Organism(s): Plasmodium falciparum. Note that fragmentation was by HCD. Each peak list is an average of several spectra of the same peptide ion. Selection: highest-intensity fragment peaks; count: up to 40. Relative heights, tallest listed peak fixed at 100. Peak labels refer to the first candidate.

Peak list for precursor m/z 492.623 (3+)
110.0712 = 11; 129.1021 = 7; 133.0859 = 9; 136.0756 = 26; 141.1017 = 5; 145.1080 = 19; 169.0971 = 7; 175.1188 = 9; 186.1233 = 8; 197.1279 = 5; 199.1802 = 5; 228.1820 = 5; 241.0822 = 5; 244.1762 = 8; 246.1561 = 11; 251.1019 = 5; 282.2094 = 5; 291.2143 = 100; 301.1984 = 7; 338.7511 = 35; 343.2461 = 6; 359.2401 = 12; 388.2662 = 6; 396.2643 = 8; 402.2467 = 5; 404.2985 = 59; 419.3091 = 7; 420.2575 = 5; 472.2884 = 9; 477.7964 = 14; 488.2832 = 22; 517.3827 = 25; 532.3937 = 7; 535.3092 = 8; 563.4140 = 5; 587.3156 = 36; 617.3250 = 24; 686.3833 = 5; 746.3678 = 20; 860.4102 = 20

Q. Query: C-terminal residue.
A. Lysine, i.e. K.

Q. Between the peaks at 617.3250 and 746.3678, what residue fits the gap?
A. The step is 129.0428; glutamate (E) has residue mass 129.0426 and matches it.

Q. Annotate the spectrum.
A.
145.1080: whole tag
246.1561: b1+
291.2143: y1+
359.2401: b2+
404.2985: y2+
488.2832: b3+
517.3827: y3+
617.3250: b4+
746.3678: b5+
860.4102: b6+

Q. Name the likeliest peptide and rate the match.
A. [iTRAQ4plex]-TIEEENVLIK[iTRAQ4plex], almost certain

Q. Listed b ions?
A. b1, b2, b3, b4, b5 and b6.

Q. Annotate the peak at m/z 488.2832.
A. The ion b3+ accounts for m/z 488.2832: the first 3 residues (TIE), charge 1+.

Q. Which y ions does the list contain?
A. y1, y2 and y3.